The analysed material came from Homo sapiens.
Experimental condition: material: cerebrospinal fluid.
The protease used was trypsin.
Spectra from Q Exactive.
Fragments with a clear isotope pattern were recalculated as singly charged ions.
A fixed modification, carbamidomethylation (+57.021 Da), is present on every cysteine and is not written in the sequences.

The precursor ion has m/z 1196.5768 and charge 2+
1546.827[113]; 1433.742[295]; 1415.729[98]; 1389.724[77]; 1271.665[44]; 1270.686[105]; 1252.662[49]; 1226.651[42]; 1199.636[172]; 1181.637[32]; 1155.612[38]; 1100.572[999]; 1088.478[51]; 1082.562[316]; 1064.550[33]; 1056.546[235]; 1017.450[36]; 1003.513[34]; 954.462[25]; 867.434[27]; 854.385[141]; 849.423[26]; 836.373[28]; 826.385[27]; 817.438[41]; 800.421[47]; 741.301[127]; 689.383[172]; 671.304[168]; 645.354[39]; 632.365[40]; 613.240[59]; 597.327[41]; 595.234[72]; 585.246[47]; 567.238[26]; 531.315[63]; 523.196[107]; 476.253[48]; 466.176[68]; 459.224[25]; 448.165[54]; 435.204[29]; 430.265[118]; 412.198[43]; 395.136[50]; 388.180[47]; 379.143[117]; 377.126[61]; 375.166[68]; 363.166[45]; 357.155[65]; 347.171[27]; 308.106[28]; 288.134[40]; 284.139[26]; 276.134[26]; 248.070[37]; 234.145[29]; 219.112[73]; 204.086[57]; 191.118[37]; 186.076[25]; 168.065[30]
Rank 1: no confident match